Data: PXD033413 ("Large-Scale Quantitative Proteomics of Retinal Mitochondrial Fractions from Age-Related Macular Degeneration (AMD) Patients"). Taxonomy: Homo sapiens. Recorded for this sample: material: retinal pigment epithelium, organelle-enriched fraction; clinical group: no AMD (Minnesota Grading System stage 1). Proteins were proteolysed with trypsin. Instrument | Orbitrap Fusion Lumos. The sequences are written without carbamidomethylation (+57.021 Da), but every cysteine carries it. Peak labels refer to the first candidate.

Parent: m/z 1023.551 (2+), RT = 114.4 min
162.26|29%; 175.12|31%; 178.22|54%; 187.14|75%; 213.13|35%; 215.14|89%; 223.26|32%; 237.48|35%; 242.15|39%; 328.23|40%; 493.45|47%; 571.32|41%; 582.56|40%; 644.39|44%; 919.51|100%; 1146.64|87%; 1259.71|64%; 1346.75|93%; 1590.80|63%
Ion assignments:
919.51,y7
1346.75,y11
215.14,b2
1146.64,y9
187.14,a2
1259.71,y10
1590.80,y13
644.39,y5
571.32,b5
328.23,b3
242.15,internal LQ
175.12,y1
Sequences that fit:
  TLLQDESLNIFQNLNKR, probability 0.99
Chemical formula: C89H148N26O29
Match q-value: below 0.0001
Protein match: Cone cGMP-specific 3',5'-cyclic phosphodiesterase subunit alpha' (PDE6C, P51160)
Observed mass: 2045.087 Da
Residues whose order the peaks leave open: T1-L2, N9-I10, F11-Q12, N13-K16